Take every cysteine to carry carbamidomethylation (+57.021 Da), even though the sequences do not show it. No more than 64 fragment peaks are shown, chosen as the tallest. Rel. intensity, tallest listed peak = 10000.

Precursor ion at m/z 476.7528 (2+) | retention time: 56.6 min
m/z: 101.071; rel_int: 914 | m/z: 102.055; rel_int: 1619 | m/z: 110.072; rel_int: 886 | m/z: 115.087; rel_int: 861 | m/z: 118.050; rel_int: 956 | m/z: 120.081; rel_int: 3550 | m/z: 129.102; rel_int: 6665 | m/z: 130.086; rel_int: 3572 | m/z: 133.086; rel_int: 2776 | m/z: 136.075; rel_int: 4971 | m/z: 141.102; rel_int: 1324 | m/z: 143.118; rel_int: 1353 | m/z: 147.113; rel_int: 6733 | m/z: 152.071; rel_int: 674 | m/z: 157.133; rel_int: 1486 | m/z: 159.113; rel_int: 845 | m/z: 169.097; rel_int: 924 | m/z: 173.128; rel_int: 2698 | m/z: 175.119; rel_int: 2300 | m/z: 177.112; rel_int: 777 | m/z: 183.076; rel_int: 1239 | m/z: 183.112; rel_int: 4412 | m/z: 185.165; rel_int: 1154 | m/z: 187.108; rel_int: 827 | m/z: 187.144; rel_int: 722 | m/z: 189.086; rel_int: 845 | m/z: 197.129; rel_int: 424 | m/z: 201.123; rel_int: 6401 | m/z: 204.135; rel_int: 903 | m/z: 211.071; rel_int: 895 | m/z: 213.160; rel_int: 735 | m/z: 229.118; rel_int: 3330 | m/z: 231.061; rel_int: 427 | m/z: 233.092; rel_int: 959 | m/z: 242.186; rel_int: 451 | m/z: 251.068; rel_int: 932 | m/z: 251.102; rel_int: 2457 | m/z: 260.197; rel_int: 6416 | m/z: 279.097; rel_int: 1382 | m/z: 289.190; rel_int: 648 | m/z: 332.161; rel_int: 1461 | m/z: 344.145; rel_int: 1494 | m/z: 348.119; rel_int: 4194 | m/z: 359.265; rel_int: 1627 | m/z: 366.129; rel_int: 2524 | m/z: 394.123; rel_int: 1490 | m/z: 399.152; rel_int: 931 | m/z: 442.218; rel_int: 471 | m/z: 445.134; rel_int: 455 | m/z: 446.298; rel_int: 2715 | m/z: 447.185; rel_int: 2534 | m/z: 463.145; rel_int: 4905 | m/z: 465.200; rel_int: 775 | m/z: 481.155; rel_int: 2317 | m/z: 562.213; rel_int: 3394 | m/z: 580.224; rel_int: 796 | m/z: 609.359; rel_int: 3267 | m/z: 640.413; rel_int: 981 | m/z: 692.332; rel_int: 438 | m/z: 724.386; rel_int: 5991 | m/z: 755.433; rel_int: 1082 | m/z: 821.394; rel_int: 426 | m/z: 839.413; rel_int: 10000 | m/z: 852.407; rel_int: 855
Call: LDDYSVIK
How sure: very high
Other contenders: none close
Modified residues: none
Theoretical neutral mass: 951.4913 Da
Explained intensity: 62%
Backbone bonds with an ion: 7 of 7
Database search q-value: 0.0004
Order not shown by the fragments: none
Annotation:
839.413 → y7
147.113 → y1
129.102 → y1-H2O
260.197 → y2
201.123 → a2
724.386 → y6
136.075 → immonium Y
348.119 → int(DYS-H2O)
130.086 → y1-NH3
229.118 → b2
609.359 → y5
446.298 → y4
366.129 → int(DYS)
251.102 → int(YS)
481.155 → int(DDYS)
359.265 → y3
344.145 → b3
394.123 → int(DDY)
279.097 → int(DY)
185.165 → int(VI-CO)
233.092 → int(YS-H2O)
169.097 → int(SV-H2O)
159.113 → int(SV-CO)
187.108 → int(SV)
465.200 → int(DYSV)
213.160 → int(VI)
242.186 → y2-H2O
231.061 → int(DD)

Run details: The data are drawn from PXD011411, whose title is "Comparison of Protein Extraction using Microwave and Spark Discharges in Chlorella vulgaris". Sampled organism(s): Chlorella vulgaris. Pellets bead-homogenised in TRIS/NaCl/TCEP buffer with CHAPS rinse; acetone precipitation, TCEP reduction, iodoacetamide alkylation, trypsin digestion, C18 stage-tip desalting; nano-LC reversed-phase C18 245 min gradient on Q Exactive, DDA Top10 HCD, label-free. Experimental condition: material: whole cells; treatment: spark discharge; extract: pellet; time: directly processed. Digestion enzyme: trypsin. Mass spectrometer Q Exactive, fragmentation HCD.